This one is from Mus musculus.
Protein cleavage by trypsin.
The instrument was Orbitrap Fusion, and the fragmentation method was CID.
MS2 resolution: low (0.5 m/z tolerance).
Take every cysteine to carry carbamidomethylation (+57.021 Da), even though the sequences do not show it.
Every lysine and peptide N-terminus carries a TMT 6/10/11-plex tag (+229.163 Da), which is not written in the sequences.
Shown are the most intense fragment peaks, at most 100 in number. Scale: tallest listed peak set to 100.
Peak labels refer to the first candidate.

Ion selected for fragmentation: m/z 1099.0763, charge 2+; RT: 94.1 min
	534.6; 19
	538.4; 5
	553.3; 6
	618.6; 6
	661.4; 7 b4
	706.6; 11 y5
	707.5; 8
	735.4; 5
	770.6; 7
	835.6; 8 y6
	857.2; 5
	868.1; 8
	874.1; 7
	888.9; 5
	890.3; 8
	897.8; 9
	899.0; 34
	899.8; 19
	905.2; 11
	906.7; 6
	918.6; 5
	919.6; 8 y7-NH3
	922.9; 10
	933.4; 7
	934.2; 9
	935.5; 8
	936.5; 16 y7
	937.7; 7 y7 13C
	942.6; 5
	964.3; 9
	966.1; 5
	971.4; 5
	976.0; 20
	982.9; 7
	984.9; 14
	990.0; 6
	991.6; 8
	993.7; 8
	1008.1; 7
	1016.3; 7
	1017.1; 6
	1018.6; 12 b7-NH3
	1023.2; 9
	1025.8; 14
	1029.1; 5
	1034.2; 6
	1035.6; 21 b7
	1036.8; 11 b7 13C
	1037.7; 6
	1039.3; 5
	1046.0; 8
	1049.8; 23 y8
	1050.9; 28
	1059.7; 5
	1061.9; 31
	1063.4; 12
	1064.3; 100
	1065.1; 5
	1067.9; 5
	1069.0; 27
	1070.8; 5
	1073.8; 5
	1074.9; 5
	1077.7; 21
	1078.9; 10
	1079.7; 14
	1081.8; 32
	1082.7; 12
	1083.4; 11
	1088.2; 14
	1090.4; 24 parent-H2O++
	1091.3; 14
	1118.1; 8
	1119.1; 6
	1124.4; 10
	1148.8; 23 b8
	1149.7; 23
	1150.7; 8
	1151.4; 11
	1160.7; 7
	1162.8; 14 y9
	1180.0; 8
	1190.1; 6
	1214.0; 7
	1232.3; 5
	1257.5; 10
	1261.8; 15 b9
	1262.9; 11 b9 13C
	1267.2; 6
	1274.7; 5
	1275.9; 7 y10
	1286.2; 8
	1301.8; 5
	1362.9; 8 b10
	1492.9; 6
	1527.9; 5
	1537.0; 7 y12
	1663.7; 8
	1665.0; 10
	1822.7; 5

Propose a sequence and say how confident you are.
NSTECTLILTEGDSAK (0.99)

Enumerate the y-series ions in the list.
y5, y6, y7, y8, y9, y10 and y12.

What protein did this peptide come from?
DNA topoisomerase 2-alpha (Top2a, Q01320), residues 450 to 465.

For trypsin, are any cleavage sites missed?
There are none.